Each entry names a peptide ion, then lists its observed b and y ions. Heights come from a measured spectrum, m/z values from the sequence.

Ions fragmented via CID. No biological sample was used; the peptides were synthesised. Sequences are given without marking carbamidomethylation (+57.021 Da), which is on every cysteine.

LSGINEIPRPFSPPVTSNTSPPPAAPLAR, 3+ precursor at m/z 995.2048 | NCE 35
348.214 4 y7(2+)
359.240 1 y3
371.229 1 b4
396.740 4 y8(2+)
445.266 27 y9(2+)
456.293 7 y4
485.272 1 b5
488.782 1 y10(2+)
527.330 4 y5
539.306 1 y11(2+)
596.328 4 y12(2+)
598.367 2 y6
612.840 1 b11(2+)
614.314 3 b6
639.844 1 y13(2+)
656.356 1 b12(2+)
690.367 1 y14(2+)
695.420 10 y7
727.398 10 b7
739.902 1 y15(2+)
753.409 1 b14(2+)
792.473 16 y8
802.943 5 b15(2+)
836.954 28 y17(2+)
853.467 8 b16(2+)
880.471 5 y18(2+)
889.525 100 y9
896.983 5 b17(2+)
954.005 13 y19(2+)
976.557 29 y10
980.552 6 b9
1048.045 67 b20(2+)
1077.605 10 y11
1096.571 7 b21(2+)
1191.648 4 y12
1193.624 1 b23(2+)
1224.674 4 b11
1278.680 5 y13
1311.706 13 b12
1313.187 7 b26(2+)
1363.735 1 y26(2+)
1369.729 2 b27(2+)
1379.728 5 y14
1392.246 1 y27(2+)
1408.758 1 b13
1435.762 1 y28(2+)
1478.796 1 y15
1575.849 1 y16
1604.880 3 b15
1672.902 1 y17
1705.927 2 b16
1759.934 1 y18
1792.959 1 b17
1907.002 1 y19

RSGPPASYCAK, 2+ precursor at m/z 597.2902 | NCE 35
218.150 25 y2
244.140 8 b2
248.137 1 b5(2+)
283.656 1 b6(2+)
301.162 8 b3
327.172 2 b7(2+)
378.181 37 y3
398.215 8 b4
408.704 8 b8(2+)
447.213 4 y8(2+)
475.724 3 y9(2+)
488.719 13 b9(2+)
495.267 7 b5
519.240 3 y10(2+)
524.237 10 b10(2+)
541.244 25 y4
566.305 59 b6
628.276 32 y5
653.337 57 b7
699.313 3 y6
796.366 8 y7
816.400 81 b8
893.419 13 y8
950.440 21 y9
976.431 75 b9
1037.472 19 y10
1047.468 100 b10

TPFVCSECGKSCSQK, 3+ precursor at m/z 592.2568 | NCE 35
199.108 5 b2
275.171 1 y2
305.137 1 y5(2+)
346.176 8 b3
362.203 1 y3
369.184 1 y6(2+)
397.695 2 y7(2+)
445.245 6 b4
477.710 14 y8(2+)
522.234 3 y4
542.232 5 y9(2+)
583.752 13 b10(2+)
585.748 13 y10(2+)
605.275 2 b5
609.266 8 y5
627.268 1 b11(2+)
665.763 64 y11(2+)
692.307 2 b6
707.283 3 b12(2+)
715.297 64 y12(2+)
737.361 2 y6
788.831 100 y13(2+)
794.383 7 y7
814.829 2 b14(2+)
821.350 3 b7
837.358 14 y14(2+)
954.413 2 y8
981.380 1 b8
1038.402 1 b9
1083.456 1 y9
1166.497 1 b10
1170.488 1 y10
1330.518 1 y11

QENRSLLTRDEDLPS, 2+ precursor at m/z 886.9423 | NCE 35
258.108 1 b2
316.187 1 y3
372.151 1 b3
416.196 1 y7(2+)
421.230 1 b7(2+)
431.214 1 y4
466.720 1 y8(2+)
523.262 1 y9(2+)
528.253 6 b4
560.256 1 y5
607.318 20 b10(2+)
615.284 1 b5
623.320 1 y11(2+)
671.839 9 b11(2+)
675.283 1 y6
701.370 1 y12(2+)
728.369 2 b6
729.353 100 b12(2+)
758.392 18 y13(2+)
785.895 9 b13(2+)
831.384 1 y7
834.421 4 b14(2+)
841.453 2 b7
932.432 1 y8
942.500 1 b8
1045.516 1 y9
1098.601 1 b9
1158.600 1 y10
1213.628 1 b10
1245.632 2 y11
1342.671 1 b11
1401.733 1 y12
1457.698 1 b12

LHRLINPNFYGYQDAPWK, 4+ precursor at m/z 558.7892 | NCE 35
167.100 1 y2(2+)
174.117 1 b4(3+)
204.129 1 b3(2+)
211.811 1 b5(3+)
215.626 1 y3(2+)
251.145 1 y4(2+)
251.150 1 b2
282.177 1 b7(3+)
308.658 1 y5(2+)
317.213 1 b5(2+)
320.191 1 b8(3+)
333.192 1 y2
369.214 1 b9(3+)
372.687 13 y6(2+)
374.235 2 b6(2+)
407.251 1 b3
422.761 1 b7(2+)
423.568 4 b10(3+)
430.245 14 y3
442.575 8 b11(3+)
454.219 7 y7(2+)
479.783 2 b8(2+)
482.730 5 y8(2+)
501.282 7 y4
520.335 1 b4
539.616 14 b13(3+)
553.317 6 b9(2+)
601.637 9 b15(3+)
616.309 31 y5
633.419 1 b5
634.849 12 b10(2+)
661.336 1 y16(3+)
663.359 100 b11(2+)
743.344 1 y12(2+)
744.367 38 y6
744.891 38 b12(2+)
747.462 3 b6
800.365 1 y13(2+)
808.920 3 b13(2+)
844.515 1 b7
866.434 6 b14(2+)
901.952 4 b15(2+)
907.431 2 y7
913.449 1 y15(2+)
950.479 1 b16(2+)
958.558 1 b8
964.452 4 y8
991.500 1 y16(2+)
1105.626 1 b9
1127.516 1 y9
1274.584 1 y10

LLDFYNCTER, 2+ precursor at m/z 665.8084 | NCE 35
227.175 14 b2
304.162 4 y2
340.145 1 y5(2+)
342.202 25 b3
405.209 9 y3
421.677 2 y6(2+)
489.271 9 b4
495.211 3 y7(2+)
552.724 15 y8(2+)
565.240 19 y4
609.266 12 y9(2+)
652.334 17 b5
679.283 61 y5
766.377 6 b6
842.346 71 y6
926.408 3 b7
989.415 37 y7
1027.455 1 b8
1104.442 100 y8
1156.498 3 b9
1217.526 2 y9

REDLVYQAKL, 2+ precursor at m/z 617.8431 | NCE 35
260.197 12 y2
286.151 3 b2
307.169 1 b5(2+)
311.682 1 y5(2+)
331.234 10 y3
361.216 1 y6(2+)
388.701 4 b6(2+)
401.178 19 b3
417.758 1 y7(2+)
452.730 4 b7(2+)
459.293 4 y4
475.271 1 y8(2+)
488.248 6 b8(2+)
514.262 24 b4
552.296 3 b9(2+)
613.330 5 b5
622.356 1 y5
721.424 2 y6
776.394 27 b6
834.508 10 y7
904.452 61 b7
949.535 1 y8
975.489 100 b8
1078.578 1 y9
1103.584 6 b9